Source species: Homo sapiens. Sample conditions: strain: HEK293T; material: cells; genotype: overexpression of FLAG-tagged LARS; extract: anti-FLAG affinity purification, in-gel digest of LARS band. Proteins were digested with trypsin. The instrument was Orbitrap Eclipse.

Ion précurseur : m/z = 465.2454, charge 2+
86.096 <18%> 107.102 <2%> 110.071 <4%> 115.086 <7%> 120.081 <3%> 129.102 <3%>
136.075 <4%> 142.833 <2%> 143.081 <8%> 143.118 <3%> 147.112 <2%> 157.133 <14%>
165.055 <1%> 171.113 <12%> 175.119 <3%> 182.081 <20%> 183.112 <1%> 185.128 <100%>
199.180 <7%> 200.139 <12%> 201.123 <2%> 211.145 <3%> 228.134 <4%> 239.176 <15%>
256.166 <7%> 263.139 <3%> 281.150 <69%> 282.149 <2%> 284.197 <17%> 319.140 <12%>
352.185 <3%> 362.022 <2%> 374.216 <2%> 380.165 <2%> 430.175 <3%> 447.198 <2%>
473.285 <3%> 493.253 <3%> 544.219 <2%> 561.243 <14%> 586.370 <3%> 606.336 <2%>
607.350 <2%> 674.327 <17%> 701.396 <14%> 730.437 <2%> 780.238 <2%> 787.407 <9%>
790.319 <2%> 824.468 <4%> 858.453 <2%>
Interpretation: AALLNQHY
Reliability: confident
Theoretical neutral mass: 928.4767 Da
Share of listed intensity explained: 30%
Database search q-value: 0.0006
Precursor neutral mass: 928.476 Da
Peptide ends: one end was not made by the enzyme
Order not shown by the fragments: none
Marked peaks: y1+ (182.081), y2+ (319.140), y3+ (447.198), y4+ (561.243), y5+ (674.327), y6+ (787.407), y7+ (858.453), b2+ (143.081), b3+ (256.166), y3-NH3+ (430.175), y4-NH3+ (544.219), a2+ (115.086), NQH internal (380.165), LNQH internal (493.253), Imm-L/I (86.096), Imm-H (110.071), Imm-Y (136.075)